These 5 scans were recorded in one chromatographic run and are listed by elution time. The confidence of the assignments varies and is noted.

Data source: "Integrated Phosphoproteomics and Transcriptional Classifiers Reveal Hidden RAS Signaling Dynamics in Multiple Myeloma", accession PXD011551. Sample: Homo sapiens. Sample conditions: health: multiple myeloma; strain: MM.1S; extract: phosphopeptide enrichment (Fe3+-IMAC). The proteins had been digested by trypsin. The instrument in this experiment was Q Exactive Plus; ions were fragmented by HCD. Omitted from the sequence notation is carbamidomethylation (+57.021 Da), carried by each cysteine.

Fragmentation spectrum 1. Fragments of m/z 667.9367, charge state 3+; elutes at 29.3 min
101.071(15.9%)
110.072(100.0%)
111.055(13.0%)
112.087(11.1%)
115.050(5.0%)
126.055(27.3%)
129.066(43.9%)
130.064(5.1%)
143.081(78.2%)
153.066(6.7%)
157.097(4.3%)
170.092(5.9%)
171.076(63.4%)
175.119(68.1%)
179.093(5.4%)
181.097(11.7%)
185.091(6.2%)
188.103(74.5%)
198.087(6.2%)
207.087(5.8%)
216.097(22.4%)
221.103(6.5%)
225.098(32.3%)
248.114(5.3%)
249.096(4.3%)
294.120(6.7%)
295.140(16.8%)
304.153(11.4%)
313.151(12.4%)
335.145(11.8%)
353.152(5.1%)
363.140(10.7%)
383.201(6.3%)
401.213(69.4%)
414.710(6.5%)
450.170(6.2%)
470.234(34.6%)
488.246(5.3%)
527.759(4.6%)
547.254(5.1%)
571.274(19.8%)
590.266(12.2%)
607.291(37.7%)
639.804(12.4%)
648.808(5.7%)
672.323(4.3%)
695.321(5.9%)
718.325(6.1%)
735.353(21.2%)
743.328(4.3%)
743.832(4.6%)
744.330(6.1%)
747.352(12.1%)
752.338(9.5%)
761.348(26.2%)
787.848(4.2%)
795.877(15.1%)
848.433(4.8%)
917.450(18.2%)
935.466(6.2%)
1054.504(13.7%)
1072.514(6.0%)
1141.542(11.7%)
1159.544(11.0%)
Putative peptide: NTPS(ph)QHSHSIQHS(ph)PER
Assignment confidence: 0.70
Not ruled out: NT(ph)PSQHSHSIQHS(ph)PER (0.15); NTPSQHS(ph)HSIQHS(ph)PER (0.10)
Positional isomers that this scan does not fully resolve.
Protein's organism: Homo sapiens
Assignments for the leading candidate:
101.071(15.9%) immonium Q
110.072(100.0%) immonium H
111.055(13.0%) none
112.087(11.1%) immonium R-NH3
115.050(5.0%) none
126.055(27.3%) none
129.066(43.9%) none
130.064(5.1%) none
143.081(78.2%) none
153.066(6.7%) none
157.097(4.3%) none
170.092(5.9%) none
171.076(63.4%) none
175.119(68.1%) y1
179.093(5.4%) none
181.097(11.7%) none
185.091(6.2%) none
188.103(74.5%) a2
198.087(6.2%) b2-H2O
207.087(5.8%) int(HS-H2O)
216.097(22.4%) b2
221.103(6.5%) none
225.098(32.3%) int(HS)
248.114(5.3%) none
249.096(4.3%) none
294.120(6.7%) none
295.140(16.8%) b3-H2O
304.153(11.4%) y5-H3PO4++
313.151(12.4%) b3
335.145(11.8%) none
353.152(5.1%) none
363.140(10.7%) none
383.201(6.3%) y3-H2O
401.213(69.4%) y3
414.710(6.5%) none
450.170(6.2%) none
470.234(34.6%) y4-H3PO4
488.246(5.3%) none
527.759(4.6%) none
547.254(5.1%) none
571.274(19.8%) none
590.266(12.2%) none
607.291(37.7%) y5-H3PO4
639.804(12.4%) none
648.808(5.7%) y11-H3PO4++
672.323(4.3%) none
695.321(5.9%) none
718.325(6.1%) none
735.353(21.2%) y6-H3PO4
743.328(4.3%) none
743.832(4.6%) none
744.330(6.1%) none
747.352(12.1%) none
752.338(9.5%) none
761.348(26.2%) none
787.848(4.2%) none
795.877(15.1%) none
848.433(4.8%) y7-H3PO4
917.450(18.2%) none
935.466(6.2%) y8-H3PO4
1054.504(13.7%) none
1072.514(6.0%) y9-H3PO4
1141.542(11.7%) none
1159.544(11.0%) y10-H3PO4

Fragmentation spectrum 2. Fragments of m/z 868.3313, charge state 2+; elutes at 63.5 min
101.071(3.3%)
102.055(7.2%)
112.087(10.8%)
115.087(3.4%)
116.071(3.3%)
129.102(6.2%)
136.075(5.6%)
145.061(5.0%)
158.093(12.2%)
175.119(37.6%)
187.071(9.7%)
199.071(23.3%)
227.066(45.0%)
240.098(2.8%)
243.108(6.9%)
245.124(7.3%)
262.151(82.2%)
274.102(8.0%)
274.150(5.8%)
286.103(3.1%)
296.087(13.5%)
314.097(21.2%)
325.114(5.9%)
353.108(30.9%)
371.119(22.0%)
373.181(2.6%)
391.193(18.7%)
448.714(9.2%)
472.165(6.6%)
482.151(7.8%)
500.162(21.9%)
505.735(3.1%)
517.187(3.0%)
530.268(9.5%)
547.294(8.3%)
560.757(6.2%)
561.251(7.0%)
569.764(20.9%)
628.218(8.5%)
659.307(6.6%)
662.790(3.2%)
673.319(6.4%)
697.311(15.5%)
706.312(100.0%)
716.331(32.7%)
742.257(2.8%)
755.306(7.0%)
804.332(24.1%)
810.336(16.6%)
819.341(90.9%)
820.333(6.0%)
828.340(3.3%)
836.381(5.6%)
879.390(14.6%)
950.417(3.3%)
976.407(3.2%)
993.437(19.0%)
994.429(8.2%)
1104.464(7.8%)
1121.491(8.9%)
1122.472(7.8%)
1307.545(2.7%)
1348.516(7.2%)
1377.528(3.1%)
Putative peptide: (ac)-S(ph)DSGEQNYGERESR
Assignment confidence: 0.50
Not ruled out: (ac)-SDS(ph)GEQNYGERESR (0.50)
Positional isomers that this scan does not fully resolve.
Protein's organism: Homo sapiens
Assignments for the leading candidate:
101.071(3.3%) immonium Q
102.055(7.2%) immonium E
112.087(10.8%) immonium R-NH3
115.087(3.4%) none
116.071(3.3%) none
129.102(6.2%) none
136.075(5.6%) immonium Y
145.061(5.0%) int(SG)
158.093(12.2%) y1-NH3
175.119(37.6%) y1
187.071(9.7%) int(GE)
199.071(23.3%) none
227.066(45.0%) b2-H3PO4
240.098(2.8%) none
243.108(6.9%) int(QN)
245.124(7.3%) y2-NH3
262.151(82.2%) y2
274.102(8.0%) int(SGE)
274.150(5.8%) none
286.103(3.1%) none
296.087(13.5%) none
314.097(21.2%) b3-H3PO4
325.114(5.9%) none
353.108(30.9%) none
371.119(22.0%) b4-H3PO4
373.181(2.6%) y3-H2O
391.193(18.7%) y3
448.714(9.2%) y7++
472.165(6.6%) none
482.151(7.8%) none
500.162(21.9%) b5-H3PO4
505.735(3.1%) y8++
517.187(3.0%) none
530.268(9.5%) y4-NH3
547.294(8.3%) y4
560.757(6.2%) y9-H2O++
561.251(7.0%) y9-NH3++
569.764(20.9%) y9++
628.218(8.5%) b6-H3PO4
659.307(6.6%) y5-NH3
662.790(3.2%) y11++
673.319(6.4%) none
697.311(15.5%) y12-H2O++
706.312(100.0%) y12++
716.331(32.7%) y6-NH3
742.257(2.8%) b7-H3PO4
755.306(7.0%) y13-NH3++
804.332(24.1%) none
810.336(16.6%) none
819.341(90.9%) p-H3PO4++
820.333(6.0%) none
828.340(3.3%) none
836.381(5.6%) none
879.390(14.6%) y7-NH3
950.417(3.3%) none
976.407(3.2%) none
993.437(19.0%) y8-NH3
994.429(8.2%) none
1104.464(7.8%) none
1121.491(8.9%) y9-NH3
1122.472(7.8%) none
1307.545(2.7%) none
1348.516(7.2%) none
1377.528(3.1%) none

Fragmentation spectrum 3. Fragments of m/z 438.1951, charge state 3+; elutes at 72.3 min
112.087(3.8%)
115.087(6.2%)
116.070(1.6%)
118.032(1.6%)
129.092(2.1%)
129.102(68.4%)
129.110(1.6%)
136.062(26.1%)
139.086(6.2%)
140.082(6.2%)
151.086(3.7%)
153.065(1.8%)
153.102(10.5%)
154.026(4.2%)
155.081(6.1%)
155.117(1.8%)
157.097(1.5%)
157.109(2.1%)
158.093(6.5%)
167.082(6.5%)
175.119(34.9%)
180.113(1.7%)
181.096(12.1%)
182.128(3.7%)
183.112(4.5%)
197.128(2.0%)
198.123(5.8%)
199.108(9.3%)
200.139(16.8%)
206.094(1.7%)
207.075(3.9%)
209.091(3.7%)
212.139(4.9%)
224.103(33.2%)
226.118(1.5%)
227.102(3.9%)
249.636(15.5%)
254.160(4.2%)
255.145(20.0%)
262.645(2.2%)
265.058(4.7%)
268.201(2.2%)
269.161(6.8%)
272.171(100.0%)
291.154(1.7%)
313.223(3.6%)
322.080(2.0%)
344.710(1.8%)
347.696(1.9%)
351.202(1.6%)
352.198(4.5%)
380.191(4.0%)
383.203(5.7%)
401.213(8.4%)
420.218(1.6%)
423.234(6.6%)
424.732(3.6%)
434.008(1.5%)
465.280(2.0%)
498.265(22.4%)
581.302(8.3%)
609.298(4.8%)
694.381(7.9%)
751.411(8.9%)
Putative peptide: AKS(ph)PGLT(ph)PEPR
Assignment confidence: 0.98
Elemental formula: C50H87N15O22P2
Protein's organism: Homo sapiens
Residues whose order the peaks leave open: A1-K2, S3-T7
Assignments:
112.087(3.8%) immonium R-NH3
115.087(6.2%) none
116.070(1.6%) none
118.032(1.6%) none
129.092(2.1%) none
129.102(68.4%) none
129.110(1.6%) none
136.062(26.1%) none
139.086(6.2%) none
140.082(6.2%) none
151.086(3.7%) none
153.065(1.8%) none
153.102(10.5%) none
154.026(4.2%) none
155.081(6.1%) int(PG)
155.117(1.8%) none
157.097(1.5%) none
157.109(2.1%) y1-H2O
158.093(6.5%) y1-NH3
167.082(6.5%) none
175.119(34.9%) y1
180.113(1.7%) none
181.096(12.1%) none
182.128(3.7%) b2-H2O
183.112(4.5%) b2-NH3
197.128(2.0%) none
198.123(5.8%) none
199.108(9.3%) int(PE-CO)
200.139(16.8%) b2
206.094(1.7%) none
207.075(3.9%) none
209.091(3.7%) int(PE-H2O)
212.139(4.9%) none
224.103(33.2%) none
226.118(1.5%) none
227.102(3.9%) int(PE)
249.636(15.5%) y4++
254.160(4.2%) y2-H2O
255.145(20.0%) y2-NH3
262.645(2.2%) none
265.058(4.7%) int(S(ph)P)
268.201(2.2%) none
269.161(6.8%) b3-H3PO4
272.171(100.0%) y2
291.154(1.7%) y5-H3PO4++
313.223(3.6%) none
322.080(2.0%) int(S(ph)PG)
344.710(1.8%) none
347.696(1.9%) y6-H3PO4++
351.202(1.6%) none
352.198(4.5%) none
380.191(4.0%) none
383.203(5.7%) y3-H2O
401.213(8.4%) y3
420.218(1.6%) none
423.234(6.6%) b5-H3PO4
424.732(3.6%) y8-H3PO4++
434.008(1.5%) none
465.280(2.0%) none
498.265(22.4%) y4
581.302(8.3%) y5-H3PO4
609.298(4.8%) none
694.381(7.9%) y6-H3PO4
751.411(8.9%) y7-H3PO4

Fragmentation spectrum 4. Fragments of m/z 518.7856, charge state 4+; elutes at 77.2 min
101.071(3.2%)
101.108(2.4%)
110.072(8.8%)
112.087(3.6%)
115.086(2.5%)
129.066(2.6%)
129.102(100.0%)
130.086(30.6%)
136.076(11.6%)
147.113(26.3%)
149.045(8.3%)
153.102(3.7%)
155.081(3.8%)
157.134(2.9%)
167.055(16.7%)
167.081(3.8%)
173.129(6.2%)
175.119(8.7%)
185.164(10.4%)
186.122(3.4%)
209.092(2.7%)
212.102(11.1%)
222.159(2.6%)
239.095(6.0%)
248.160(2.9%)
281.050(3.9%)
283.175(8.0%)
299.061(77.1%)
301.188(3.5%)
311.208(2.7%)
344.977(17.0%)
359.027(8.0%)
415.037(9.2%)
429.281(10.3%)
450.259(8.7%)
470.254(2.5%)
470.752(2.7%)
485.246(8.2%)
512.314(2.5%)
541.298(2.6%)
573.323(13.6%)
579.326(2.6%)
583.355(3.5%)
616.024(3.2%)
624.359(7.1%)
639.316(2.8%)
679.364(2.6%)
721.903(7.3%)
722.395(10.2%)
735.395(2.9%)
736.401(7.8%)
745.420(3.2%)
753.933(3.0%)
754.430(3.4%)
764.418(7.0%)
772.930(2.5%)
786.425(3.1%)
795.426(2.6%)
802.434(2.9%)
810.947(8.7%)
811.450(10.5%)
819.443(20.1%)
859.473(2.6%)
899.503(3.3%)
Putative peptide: KKPNATRPVT(ph)PPRGMITK
Assignment confidence: 0.80
Not ruled out: KKPNAT(ph)RPVTPPRGMITK (0.10)
Positional isomers that this scan does not fully resolve.
Protein's organism: Homo sapiens
Assignments for the leading candidate:
101.071(3.2%) none
101.108(2.4%) a1
110.072(8.8%) none
112.087(3.6%) immonium R-NH3
115.086(2.5%) none
129.066(2.6%) none
129.102(100.0%) b2++
130.086(30.6%) y1-NH3
136.076(11.6%) none
147.113(26.3%) y1
149.045(8.3%) none
153.102(3.7%) none
155.081(3.8%) none
157.134(2.9%) none
167.055(16.7%) none
167.081(3.8%) none
173.129(6.2%) none
175.119(8.7%) none
185.164(10.4%) none
186.122(3.4%) none
209.092(2.7%) none
212.102(11.1%) none
222.159(2.6%) none
239.095(6.0%) none
248.160(2.9%) y2
281.050(3.9%) none
283.175(8.0%) none
299.061(77.1%) none
301.188(3.5%) none
311.208(2.7%) none
344.977(17.0%) none
359.027(8.0%) none
415.037(9.2%) none
429.281(10.3%) none
450.259(8.7%) y8++
470.254(2.5%) none
470.752(2.7%) none
485.246(8.2%) none
512.314(2.5%) none
541.298(2.6%) none
573.323(13.6%) none
579.326(2.6%) none
583.355(3.5%) none
616.024(3.2%) none
624.359(7.1%) none
639.316(2.8%) none
679.364(2.6%) none
721.903(7.3%) none
722.395(10.2%) none
735.395(2.9%) none
736.401(7.8%) none
745.420(3.2%) none
753.933(3.0%) y14-H3PO4++
754.430(3.4%) y14-H3PO4++ isotope
764.418(7.0%) none
772.930(2.5%) none
786.425(3.1%) none
795.426(2.6%) none
802.434(2.9%) none
810.947(8.7%) y15-H3PO4++
811.450(10.5%) y15-H3PO4++ isotope
819.443(20.1%) none
859.473(2.6%) y16-H3PO4++
899.503(3.3%) none

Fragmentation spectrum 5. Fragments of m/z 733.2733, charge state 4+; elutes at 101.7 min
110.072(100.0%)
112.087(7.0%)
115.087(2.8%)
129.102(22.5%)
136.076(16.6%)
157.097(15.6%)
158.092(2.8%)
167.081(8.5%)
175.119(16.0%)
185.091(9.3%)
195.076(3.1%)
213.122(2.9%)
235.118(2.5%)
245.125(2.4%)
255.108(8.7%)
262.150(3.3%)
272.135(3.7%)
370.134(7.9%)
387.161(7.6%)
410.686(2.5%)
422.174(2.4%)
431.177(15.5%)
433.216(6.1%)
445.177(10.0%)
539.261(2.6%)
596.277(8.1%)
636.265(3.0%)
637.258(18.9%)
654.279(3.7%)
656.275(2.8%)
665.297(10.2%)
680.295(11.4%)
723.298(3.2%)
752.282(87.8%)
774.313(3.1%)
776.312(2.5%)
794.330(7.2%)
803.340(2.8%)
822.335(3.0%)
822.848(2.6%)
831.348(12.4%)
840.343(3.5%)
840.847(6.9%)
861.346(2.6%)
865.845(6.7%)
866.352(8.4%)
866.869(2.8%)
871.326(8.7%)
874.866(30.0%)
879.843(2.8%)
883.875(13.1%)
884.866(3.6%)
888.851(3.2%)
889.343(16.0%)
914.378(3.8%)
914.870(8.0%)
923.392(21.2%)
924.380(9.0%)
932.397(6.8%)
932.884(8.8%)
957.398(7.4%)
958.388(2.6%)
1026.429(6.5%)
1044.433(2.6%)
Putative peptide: DRDYSDHPS(ph)GGSYRDSYES(ph)YGNSR
Assignment confidence: 0.45
Not ruled out: DRDYSDHPSGGS(ph)YRDSYES(ph)YGNSR (0.25); DRDYSDHPSGGSY(ph)RDSYES(ph)YGNSR (0.15); DRDYSDHPSGGSYRDS(ph)YES(ph)YGNSR (0.10)
Positional isomers that this scan does not fully resolve.
Assignments for the leading candidate:
110.072(100.0%) immonium H
112.087(7.0%) immonium R-NH3
115.087(2.8%) none
129.102(22.5%) none
136.076(16.6%) immonium Y
157.097(15.6%) none
158.092(2.8%) y1-NH3
167.081(8.5%) none
175.119(16.0%) y1
185.091(9.3%) none
195.076(3.1%) none
213.122(2.9%) none
235.118(2.5%) int(HP)
245.125(2.4%) y2-NH3
255.108(8.7%) b2-NH3
262.150(3.3%) y2
272.135(3.7%) b2
370.134(7.9%) b3-NH3
387.161(7.6%) b3
410.686(2.5%) none
422.174(2.4%) none
431.177(15.5%) none
433.216(6.1%) y4
445.177(10.0%) b7++
539.261(2.6%) none
596.277(8.1%) y5
636.265(3.0%) none
637.258(18.9%) b5
654.279(3.7%) none
656.275(2.8%) none
665.297(10.2%) y6-H3PO4
680.295(11.4%) none
723.298(3.2%) none
752.282(87.8%) b6
774.313(3.1%) none
776.312(2.5%) none
794.330(7.2%) none
803.340(2.8%) none
822.335(3.0%) none
822.848(2.6%) none
831.348(12.4%) none
840.343(3.5%) none
840.847(6.9%) none
861.346(2.6%) a7
865.845(6.7%) none
866.352(8.4%) none
866.869(2.8%) none
871.326(8.7%) b7-H2O
874.866(30.0%) none
879.843(2.8%) none
883.875(13.1%) none
884.866(3.6%) none
888.851(3.2%) none
889.343(16.0%) b7
914.378(3.8%) none
914.870(8.0%) none
923.392(21.2%) none
924.380(9.0%) none
932.397(6.8%) none
932.884(8.8%) none
957.398(7.4%) y8-H3PO4
958.388(2.6%) none
1026.429(6.5%) none
1044.433(2.6%) y9-H3PO4